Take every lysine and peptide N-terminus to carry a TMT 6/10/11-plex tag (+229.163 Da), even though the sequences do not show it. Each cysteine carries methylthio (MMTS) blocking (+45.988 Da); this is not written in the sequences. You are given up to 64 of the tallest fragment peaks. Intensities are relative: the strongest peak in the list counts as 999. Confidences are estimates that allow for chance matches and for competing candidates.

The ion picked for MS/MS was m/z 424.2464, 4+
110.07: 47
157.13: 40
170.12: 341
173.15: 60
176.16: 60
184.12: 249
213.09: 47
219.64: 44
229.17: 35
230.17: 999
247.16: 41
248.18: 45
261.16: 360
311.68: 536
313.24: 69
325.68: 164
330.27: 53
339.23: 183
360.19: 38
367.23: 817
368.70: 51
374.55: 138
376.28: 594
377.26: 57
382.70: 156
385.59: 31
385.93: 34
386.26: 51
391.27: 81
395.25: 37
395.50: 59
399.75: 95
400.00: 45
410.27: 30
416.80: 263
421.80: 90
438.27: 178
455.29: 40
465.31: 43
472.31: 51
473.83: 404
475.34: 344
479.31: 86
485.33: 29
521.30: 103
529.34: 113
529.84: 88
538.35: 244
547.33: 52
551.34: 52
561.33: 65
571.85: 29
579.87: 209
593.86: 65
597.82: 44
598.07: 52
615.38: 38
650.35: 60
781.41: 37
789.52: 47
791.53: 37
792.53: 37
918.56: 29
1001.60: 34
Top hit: HAT[Phospho]ENKVK, 99%
Formula: C63[13C]12H128N16[15N]3O22P
Theoretical neutral mass: 1692.9533 Da
Precursor error: +1.9 ppm
Matched intensity: 69%
Backbone bonds with an ion: 7 of 7
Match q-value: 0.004
Precursor neutral mass: 1692.956 Da
Stretches of unproven order: none
Fragment assignments:
110.07 → Imm-H
184.12 → b1 2+
219.64 → b2 2+
230.17 → whole tag
261.16 → b3-H3PO4 2+
325.68 → b4-H3PO4 2+
339.23 → a1
367.23 → b1
376.28 → y1
382.70 → b5-H3PO4 2+
399.75 → parent-H3PO4 4+
400.00 → parent-H3PO4 4+ iso1
410.27 → a2
416.80 → y3 2+
438.27 → b2
465.31 → y4-NH3 2+
472.31 → int(NK)
473.83 → y4 2+
475.34 → y2
521.30 → b3-H3PO4
529.34 → y5-H2O 2+
529.84 → y5-NH3 2+
538.35 → y5 2+
561.33 → b6-H3PO4 2+
579.87 → y6-H3PO4 2+
615.38 → y7-H3PO4 2+
650.35 → b4-H3PO4

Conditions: The sample was prepared from Mus musculus. Experimental condition: strain: C57BL/6J; material: quadriceps muscle; extract: TiO2 phosphopeptide enrichment (acetyl-lysine flow-through); sex: male; mixed groups: young, aged, aged + Corylin, pooled reference. The protein sample was treated with trypsin for digestion. Data acquired on Orbitrap Fusion Lumos.